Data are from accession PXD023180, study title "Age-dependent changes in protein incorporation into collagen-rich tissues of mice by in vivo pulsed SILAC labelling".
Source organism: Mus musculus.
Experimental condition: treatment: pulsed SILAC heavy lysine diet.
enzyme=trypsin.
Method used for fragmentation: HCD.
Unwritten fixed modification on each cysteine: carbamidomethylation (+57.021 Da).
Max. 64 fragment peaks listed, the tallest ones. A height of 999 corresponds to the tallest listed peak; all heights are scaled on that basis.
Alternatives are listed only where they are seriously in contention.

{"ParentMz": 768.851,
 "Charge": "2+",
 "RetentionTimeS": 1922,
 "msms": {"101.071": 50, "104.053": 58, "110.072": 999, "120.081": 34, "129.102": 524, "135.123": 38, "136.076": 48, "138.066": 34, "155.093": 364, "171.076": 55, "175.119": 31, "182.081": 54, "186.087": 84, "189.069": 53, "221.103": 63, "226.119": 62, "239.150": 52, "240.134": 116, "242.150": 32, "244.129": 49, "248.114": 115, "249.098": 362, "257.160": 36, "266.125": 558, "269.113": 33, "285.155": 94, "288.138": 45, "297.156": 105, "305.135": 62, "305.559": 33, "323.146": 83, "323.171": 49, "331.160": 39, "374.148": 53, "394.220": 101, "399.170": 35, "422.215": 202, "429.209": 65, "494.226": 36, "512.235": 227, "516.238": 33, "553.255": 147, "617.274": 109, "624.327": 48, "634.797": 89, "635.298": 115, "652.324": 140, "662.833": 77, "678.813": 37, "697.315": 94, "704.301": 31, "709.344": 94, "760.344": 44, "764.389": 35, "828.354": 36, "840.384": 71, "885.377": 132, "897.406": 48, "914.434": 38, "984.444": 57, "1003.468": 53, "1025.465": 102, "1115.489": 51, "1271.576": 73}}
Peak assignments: imm(H) (110.07), b2 (266.13), b2-NH3 (249.10), y4 (512.24), b4 (422.22), b5 (553.26), b6 (652.32), y8 (885.38), b2-H2O (248.11), b6-NH3 (635.30), b10 (1025.47), a4 (394.22), int. QGV (285.16), y6 (697.32), b7 (709.34), b12^2+ (634.80), int. QG (186.09), b3 (323.15), y12 (1271.58), b8 (840.38), int. GQKD (429.21), b3-H2O (305.14), imm(M) (104.05), y9 (984.44), y1 (182.08), int. GM (189.07), int. GMGQ (374.15), y10 (1115.49), imm(Q) (101.07), int. KD (244.13), b9 (897.41), imm(Y) (136.08), a6 (624.33), int. GVM (288.14), p-NH3^2+ (760.34), int. KDS (331.16), y7 (828.35), int. QK (257.16), y4-H2O (494.23), y2 (269.11)
Candidate: HQGVMVGMGQKDSY, high, 99%
Mods: none
Chemical formula: C64H101N19O21S2
Calculated mass: 1535.6861 Da
Share of listed intensity explained: 70%
Bond coverage: 11 of 13
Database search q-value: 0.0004
Measured neutral mass: 1535.687 Da
Peptide ends: one end was not made by the enzyme